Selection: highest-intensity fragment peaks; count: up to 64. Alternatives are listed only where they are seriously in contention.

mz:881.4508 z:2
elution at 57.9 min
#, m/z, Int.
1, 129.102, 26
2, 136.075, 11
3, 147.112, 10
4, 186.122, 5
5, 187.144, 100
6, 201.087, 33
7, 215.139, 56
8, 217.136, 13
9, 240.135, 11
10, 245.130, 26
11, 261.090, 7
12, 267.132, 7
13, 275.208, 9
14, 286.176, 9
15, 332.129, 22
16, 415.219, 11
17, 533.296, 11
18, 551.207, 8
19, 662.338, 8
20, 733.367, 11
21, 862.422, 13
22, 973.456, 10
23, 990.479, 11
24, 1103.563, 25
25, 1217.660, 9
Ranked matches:
#1 TLAEMLLQEAEEEKK | 0.99
Mods: none
Elemental formula: C75H128N18O28S
Precursor mass error: +0.2 ppm
Cleavages seen: 11 of 14
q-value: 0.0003
Source protein: Olfactomedin-like protein 1 (OLFML1, Q6UWY5)
Position in protein: 118-132
Residues the ladder does not order: T1-L2, M5-L6
Ions assigned:
mz,ion
187.14,a2
215.14,b2
201.09,internal AE
129.10,y1-H2O
1103.56,y9
332.13,internal AEM
862.42,y7
733.37,y6
990.48,y8
415.22,b4
533.30,y4
973.46,y8-NH3
147.11,y1
286.18,b3
275.21,y2
662.34,y5
261.09,internal EM

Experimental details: Sample origin: Homo sapiens. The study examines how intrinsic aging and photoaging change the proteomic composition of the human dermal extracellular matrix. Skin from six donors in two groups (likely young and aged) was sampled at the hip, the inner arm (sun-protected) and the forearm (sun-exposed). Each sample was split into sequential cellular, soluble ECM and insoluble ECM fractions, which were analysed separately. Sample details: material: skin, forearm (sun-exposed); extract: cellular fraction (NaCl/CHAPS). Peptides were generated by digestion with trypsin. The instrument used was LTQ Orbitrap Velos.